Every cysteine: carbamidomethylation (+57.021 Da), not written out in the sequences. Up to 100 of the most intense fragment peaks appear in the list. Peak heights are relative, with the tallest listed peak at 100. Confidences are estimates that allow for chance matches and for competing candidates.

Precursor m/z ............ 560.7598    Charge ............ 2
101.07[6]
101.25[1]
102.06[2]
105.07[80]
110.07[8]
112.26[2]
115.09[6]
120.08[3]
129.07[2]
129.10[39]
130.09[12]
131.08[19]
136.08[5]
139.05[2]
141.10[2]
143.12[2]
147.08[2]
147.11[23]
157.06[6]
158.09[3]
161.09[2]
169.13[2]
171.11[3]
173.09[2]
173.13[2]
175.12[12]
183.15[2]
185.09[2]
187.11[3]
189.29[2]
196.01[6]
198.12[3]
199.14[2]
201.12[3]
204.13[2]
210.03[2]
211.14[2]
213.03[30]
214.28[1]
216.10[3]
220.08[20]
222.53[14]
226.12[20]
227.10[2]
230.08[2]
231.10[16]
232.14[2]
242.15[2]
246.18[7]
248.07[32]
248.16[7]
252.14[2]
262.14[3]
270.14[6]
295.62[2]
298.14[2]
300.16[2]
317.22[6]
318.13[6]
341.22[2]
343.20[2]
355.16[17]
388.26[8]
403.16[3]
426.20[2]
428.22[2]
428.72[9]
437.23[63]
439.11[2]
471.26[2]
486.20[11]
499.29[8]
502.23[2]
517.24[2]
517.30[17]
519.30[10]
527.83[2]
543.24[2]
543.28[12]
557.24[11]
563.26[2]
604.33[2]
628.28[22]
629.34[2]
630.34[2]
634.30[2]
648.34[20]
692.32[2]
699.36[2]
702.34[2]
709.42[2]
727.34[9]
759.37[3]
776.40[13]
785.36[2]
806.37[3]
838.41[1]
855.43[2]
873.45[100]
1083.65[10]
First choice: SCPQEMAAVK, high
Modifications: only the fixed ones | Calculated monoisotopic mass: 1119.5053 Da | Mass error: -0.2 ppm | Backbone bonds with an ion: 9 of 9 | Protein: Acyl-protein thioesterase 2 (LYPLA2, O95372) | Observed mass: 1119.505 Da | Stretches of unproven order: none
What each peak is: [(147.11, "y1 +K"), (246.18, "y2 +V"), (317.22, "y3 +A"), (388.26, "y4 +A"), (519.30, "y5 +M"), (648.34, "y6 +E"), (776.40, "y7 +Q"), (873.45, "y8 +P"), (437.23, "y8(2+)"), (517.24, "y9(2+) +C"), (248.07, "b2 +SC"), (129.10, "y1-18"), (130.09, "y1-17"), (630.34, "y6-18"), (759.37, "y7-17"), (428.22, "y8-18(2+)"), (428.72, "y8-17(2+)"), (220.08, "a2"), (242.15, "internal-AAV"), (355.16, "internal-PQE"), (403.16, "internal-EMAA"), (486.20, "internal-PQEM"), (557.24, "internal-PQEMA"), (628.28, "internal-PQEMAA"), (101.07, "immonium Q"), (102.06, "immonium E")]

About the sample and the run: The specimen is from Homo sapiens. Conditions of this sample: material: bladder tissue; method: LC-MS/MS, Q Exactive HF. Fragmentation used: HCD.